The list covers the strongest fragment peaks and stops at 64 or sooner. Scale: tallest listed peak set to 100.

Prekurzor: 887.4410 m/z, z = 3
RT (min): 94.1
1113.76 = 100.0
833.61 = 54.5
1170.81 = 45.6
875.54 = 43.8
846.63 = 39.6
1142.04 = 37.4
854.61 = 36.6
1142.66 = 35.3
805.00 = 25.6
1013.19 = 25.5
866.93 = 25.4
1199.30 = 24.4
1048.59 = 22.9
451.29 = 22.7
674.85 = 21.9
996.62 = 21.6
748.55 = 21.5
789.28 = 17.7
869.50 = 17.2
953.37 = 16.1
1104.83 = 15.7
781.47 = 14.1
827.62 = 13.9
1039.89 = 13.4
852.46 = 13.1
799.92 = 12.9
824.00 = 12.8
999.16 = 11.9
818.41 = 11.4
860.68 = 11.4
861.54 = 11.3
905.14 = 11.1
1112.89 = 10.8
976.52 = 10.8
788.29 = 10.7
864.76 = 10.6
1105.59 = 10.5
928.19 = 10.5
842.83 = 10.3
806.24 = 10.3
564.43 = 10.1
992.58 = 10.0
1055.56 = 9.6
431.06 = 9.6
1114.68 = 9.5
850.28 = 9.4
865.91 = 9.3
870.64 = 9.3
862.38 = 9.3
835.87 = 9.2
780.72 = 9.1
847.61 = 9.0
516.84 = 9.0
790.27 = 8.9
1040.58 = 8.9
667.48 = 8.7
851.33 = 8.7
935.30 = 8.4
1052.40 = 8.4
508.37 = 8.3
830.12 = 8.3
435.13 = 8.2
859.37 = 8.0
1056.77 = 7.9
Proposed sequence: [TMTpro]-LADQC[Carbamidomethyl]TGLQGFLVFHSFGGGTGS [90%]
Modifications: a TMTpro tag on the N-terminus and carbamidomethylation on C5 | Calculated mass: 2659.3025 Da | Matched intensity: 34% | Cleavages seen: 9 of 22
Fragment assignments:
mz,ion
435.13,y6
748.55,b11^2
788.29,y9-18
805.00,b12^2
854.61,b13^2
928.19,b14^2
953.37,y10
976.52,b6-17
996.62,b15^2
1052.40,y11
1113.76,b17^2
1142.04,b18^2
1170.81,b19^2
1199.30,b20^2

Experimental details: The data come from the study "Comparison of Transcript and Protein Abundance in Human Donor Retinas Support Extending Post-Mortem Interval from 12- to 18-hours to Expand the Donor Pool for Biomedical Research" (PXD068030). Sample organism: Homo sapiens. Retina punches were lysed in SDS/TEAB by bead beating and sonication, then S-Trap trypsin digested and TMTpro 16-plex labelled. The mixture was split into 20 online high-pH fractions, then run on low-pH 140-min RP LC on an Orbitrap Eclipse with SPS-MS3. Recorded for this sample: material: retina (macular punch inferior to fovea); mixed in multiplex: post-mortem interval 12 h and 18 h, 7 donors; fraction: high pH fraction 32% acetonitrile. The enzyme used for digestion was trypsin. Instrument: Orbitrap Eclipse, CID. Fragments were measured at unit resolution, so match them within 0.5 m/z.